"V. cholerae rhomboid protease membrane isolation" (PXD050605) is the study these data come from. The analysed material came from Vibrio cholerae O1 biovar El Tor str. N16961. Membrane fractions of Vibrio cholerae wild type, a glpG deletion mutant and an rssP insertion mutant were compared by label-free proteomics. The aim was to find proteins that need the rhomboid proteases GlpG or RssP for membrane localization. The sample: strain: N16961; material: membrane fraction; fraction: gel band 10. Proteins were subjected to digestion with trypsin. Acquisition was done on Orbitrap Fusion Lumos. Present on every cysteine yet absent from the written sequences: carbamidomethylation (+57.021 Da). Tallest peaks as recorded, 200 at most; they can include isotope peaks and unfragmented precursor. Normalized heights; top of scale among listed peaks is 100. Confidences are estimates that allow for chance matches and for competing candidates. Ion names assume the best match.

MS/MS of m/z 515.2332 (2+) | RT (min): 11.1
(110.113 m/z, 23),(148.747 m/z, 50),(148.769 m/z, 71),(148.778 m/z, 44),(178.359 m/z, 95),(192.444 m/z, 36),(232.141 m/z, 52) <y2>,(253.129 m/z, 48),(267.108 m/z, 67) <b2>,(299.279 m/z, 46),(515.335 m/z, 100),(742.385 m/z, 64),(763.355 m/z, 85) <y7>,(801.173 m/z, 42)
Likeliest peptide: EHTDSIDGR
Probability correct: 0.90
Monoisotopic mass: 1028.4523 Da
Error: -0.4 ppm
Share of listed intensity explained: 25%
Cleavages seen: 2 of 8
Organism: Vibrio cholerae
Residues whose order the peaks leave open: E1-H2, T3-D7, G8-R9